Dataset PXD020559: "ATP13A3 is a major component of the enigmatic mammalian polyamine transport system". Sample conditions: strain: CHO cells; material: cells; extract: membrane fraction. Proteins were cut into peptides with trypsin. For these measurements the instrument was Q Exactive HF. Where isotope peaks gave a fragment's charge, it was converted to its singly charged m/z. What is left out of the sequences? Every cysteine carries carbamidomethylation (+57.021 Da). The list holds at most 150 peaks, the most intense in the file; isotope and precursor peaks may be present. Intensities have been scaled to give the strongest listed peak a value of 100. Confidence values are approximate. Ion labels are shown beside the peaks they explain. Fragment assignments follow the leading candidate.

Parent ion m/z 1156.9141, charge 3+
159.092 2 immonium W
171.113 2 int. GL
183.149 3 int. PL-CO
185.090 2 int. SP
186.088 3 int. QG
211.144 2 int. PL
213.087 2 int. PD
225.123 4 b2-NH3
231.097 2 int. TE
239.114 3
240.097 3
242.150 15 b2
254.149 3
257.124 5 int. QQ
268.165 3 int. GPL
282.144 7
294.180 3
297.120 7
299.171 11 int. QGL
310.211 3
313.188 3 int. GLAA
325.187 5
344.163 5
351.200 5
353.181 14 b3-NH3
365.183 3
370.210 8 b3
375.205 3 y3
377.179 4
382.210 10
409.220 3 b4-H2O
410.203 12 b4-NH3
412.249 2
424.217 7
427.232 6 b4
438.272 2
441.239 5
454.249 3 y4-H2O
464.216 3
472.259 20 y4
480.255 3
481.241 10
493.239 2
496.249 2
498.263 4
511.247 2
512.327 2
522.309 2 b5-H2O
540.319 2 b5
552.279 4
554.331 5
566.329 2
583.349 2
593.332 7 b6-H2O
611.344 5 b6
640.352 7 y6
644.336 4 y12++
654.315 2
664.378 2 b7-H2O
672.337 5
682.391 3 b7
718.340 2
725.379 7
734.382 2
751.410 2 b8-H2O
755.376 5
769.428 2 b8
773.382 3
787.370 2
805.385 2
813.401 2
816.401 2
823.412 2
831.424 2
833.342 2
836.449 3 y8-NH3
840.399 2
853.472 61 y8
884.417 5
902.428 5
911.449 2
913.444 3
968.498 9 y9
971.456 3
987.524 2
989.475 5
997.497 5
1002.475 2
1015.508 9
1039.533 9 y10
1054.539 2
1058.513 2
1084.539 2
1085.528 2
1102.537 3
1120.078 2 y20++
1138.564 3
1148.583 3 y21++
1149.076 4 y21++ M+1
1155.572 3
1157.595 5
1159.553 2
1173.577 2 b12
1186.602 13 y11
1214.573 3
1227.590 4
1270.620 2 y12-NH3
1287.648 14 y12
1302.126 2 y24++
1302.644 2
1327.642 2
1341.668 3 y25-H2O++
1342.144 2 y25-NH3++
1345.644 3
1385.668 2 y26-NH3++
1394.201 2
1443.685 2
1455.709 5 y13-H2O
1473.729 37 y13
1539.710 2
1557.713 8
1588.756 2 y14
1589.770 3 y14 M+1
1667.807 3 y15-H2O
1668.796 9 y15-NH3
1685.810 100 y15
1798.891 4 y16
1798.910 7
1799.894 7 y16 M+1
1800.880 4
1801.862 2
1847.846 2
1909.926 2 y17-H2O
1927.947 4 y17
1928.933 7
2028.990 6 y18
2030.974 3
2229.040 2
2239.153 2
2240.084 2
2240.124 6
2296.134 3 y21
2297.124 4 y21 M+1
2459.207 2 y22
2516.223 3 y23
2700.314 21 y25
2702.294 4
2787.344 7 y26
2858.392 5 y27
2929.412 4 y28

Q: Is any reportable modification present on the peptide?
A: Negative.

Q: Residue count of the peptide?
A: Peptide length = 33 residues.

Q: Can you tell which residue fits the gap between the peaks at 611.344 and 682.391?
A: That is a gap of 71.047, so it matches alanine (A) (residue mass 71.037).

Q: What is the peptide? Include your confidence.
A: LQQGLAASPSGYGPLTELPDWTFADGRPAPPMK (very strong)

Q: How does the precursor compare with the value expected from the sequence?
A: Calculation gives m/z 1156.9134, hence an error of +0.6 ppm.

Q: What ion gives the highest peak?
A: What appears at m/z 1685.810 is y15, namely the last 15 residues (PDWTFADGRPAPPMK), charge 1+.